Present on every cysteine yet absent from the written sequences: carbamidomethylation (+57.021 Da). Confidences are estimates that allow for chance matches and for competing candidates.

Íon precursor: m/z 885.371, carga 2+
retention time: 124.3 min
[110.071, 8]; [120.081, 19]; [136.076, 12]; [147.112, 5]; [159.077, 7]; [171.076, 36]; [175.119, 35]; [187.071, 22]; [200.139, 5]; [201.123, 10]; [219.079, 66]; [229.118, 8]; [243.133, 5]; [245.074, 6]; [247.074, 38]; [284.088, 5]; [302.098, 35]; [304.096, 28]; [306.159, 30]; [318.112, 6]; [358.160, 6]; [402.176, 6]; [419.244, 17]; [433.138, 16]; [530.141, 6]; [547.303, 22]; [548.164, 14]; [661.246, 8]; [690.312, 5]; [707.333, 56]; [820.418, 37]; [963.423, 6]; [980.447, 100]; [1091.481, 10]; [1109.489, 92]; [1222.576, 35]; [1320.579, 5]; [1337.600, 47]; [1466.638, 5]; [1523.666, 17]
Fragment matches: 175.119 y1; 306.159 y2; 419.244 y3; 547.303 y4; 707.333 y5; 820.418 y6; 980.447 y7; 1109.489 y8; 1222.576 y9; 1337.600 y10; 1466.638 y11; 1523.666 y12; 247.074 b2; 304.096 b3; 433.138 b4; 548.164 b5; 661.246 b6; 690.312 y5-NH3; 963.423 y7-NH3; 1091.481 y8-H2O; 1320.579 y10-NH3; 219.079 a2; 159.077 int. GE-CO; 187.071 int. GE; 201.123 int. DL-CO; 229.118 int. DL; 243.133 int. LE; 284.088 int. GED-H2O; 302.098 int. GED; 318.112 int. MGE; 358.160 int. EDL
Best candidate: DMGEDLECLCQIMR
Chance of being right: 99%
Chemical formula: C69H116N20O26S4; Backbone bonds with an ion: 12 of 13; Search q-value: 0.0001; Source protein: Eukaryotic translation initiation factor 4 gamma 2 (Eif4g2, Q62448); Species: Mus musculus; Measured neutral mass: 1768.727 Da; Stretches of unproven order: D1-M2

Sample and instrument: Sample organism: Mus musculus. Peptides were generated by digestion with trypsin. MS instrument: Orbitrap Exploris 480 | fragmentation: HCD.